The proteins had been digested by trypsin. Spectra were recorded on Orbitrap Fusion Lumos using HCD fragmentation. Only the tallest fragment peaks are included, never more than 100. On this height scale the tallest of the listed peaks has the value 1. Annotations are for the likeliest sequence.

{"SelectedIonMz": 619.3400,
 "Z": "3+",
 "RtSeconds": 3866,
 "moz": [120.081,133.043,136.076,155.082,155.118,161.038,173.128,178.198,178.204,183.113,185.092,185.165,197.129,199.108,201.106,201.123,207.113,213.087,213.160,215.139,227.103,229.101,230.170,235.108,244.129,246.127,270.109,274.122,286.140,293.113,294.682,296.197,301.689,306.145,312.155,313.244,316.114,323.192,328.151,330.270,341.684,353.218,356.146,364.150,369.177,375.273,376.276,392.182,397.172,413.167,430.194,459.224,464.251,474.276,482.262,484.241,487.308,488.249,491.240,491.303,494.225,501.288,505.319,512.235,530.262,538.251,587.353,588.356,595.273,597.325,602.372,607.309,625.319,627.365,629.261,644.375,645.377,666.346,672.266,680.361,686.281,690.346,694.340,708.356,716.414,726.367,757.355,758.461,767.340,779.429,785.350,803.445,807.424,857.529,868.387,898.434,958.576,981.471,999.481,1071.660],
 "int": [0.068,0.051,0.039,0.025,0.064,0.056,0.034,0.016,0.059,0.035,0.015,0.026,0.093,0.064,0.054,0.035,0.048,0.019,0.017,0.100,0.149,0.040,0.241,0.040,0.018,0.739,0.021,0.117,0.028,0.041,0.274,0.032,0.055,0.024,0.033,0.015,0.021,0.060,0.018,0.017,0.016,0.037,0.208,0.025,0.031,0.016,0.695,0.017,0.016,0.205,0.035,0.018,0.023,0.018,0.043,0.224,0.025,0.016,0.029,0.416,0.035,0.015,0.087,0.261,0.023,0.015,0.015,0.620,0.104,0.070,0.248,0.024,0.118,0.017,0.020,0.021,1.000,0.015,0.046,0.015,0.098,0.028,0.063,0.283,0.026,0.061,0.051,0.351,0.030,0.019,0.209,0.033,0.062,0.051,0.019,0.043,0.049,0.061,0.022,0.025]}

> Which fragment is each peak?
133.043 [a1], 155.082 [internal GP], 173.128 [internal TV-CO], 183.113 [internal TV-H2O], 185.092 [internal PD-CO], 185.165 [internal VL-CO], 197.129 [internal LT-H2O], 199.108 [internal PE-CO], 201.123 [internal TV], 213.087 [internal PD], 213.160 [internal VL], 215.139 [internal LT], 227.103 [internal PE], 230.170 [cleaved tag], 246.127 [a2], 270.109 [internal GPD], 274.122 [b2], 286.140 [internal EGV], 294.682 [y3++], 316.114 [internal EEG], 323.192 [y4++], 356.146 [internal PEE], 376.276 [y1], 413.167 [internal PEEG], 474.276 [y2-NH3], 491.303 [y2], 512.235 [internal PEEGV], 588.356 [y3], 625.319 [internal PEEGVL], 627.365 [y4-H2O], 629.261 [b5], 645.377 [y4], 686.281 [b6], 757.355 [a7], 758.461 [y5], 767.340 [b7-H2O], 785.350 [b7], 857.529 [y6], 898.434 [b8], 958.576 [y7], 981.471 [b9-H2O], 999.481 [b9], 1071.660 [y8]

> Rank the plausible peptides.
C(cam)IPEEGVLTVLGPDK(tmt) (confidence 99%)

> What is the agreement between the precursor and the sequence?
With a calculated m/z of 619.3394, the error comes to +1.0 ppm.

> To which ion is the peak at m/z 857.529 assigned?
The identity of the m/z 857.529 peak is y6: the last 6 residues (VLGPDK), charge 1+.

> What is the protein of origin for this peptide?
Kynurenine 3-monooxygenase (Kmo, Q91WN4), residues 139 to 153.